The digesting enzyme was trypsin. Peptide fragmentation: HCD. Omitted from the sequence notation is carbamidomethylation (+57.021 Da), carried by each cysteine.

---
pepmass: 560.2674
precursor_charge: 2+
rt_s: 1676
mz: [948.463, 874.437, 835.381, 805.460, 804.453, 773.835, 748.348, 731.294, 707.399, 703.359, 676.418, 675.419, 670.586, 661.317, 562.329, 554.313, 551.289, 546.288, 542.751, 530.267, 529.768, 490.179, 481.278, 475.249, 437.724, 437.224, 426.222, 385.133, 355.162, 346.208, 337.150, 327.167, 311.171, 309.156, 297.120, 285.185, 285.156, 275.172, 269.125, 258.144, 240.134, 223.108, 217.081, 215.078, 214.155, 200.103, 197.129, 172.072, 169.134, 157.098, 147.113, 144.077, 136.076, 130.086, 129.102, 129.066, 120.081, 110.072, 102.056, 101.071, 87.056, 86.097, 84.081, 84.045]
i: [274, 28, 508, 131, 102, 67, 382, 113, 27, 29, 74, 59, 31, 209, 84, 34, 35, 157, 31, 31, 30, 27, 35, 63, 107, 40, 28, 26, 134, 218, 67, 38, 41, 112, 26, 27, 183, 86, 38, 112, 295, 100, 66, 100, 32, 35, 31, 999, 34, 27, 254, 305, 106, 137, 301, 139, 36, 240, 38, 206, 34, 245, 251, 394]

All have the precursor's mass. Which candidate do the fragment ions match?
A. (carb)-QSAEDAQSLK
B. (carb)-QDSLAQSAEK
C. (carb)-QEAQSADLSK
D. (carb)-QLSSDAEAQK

D, (carb)-QLSSDAEAQK. The b and y ion matches total 3 for A, 3 for B, 3 for C and 11 for D.

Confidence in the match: almost certain, 99%
Assignments: 84.045 -> imm. E-H2O | 84.081 -> imm. K-NH3 | 86.097 -> imm. L/I | 101.071 -> imm. Q | 102.056 -> imm. E | 129.102 -> y1-H2O | 130.086 -> y1-NH3 | 144.077 -> a1 | 147.113 -> y1 | 172.072 -> b1 | 200.103 -> int(AQ) | 258.144 -> y2-NH3 | 275.172 -> y2 | 285.156 -> b2 | 346.208 -> y3 | 355.162 -> b3-NH3 | 475.249 -> y4 | 546.288 -> y5 | 661.317 -> y6 | 748.348 -> y7 | 835.381 -> y8 | 948.463 -> y9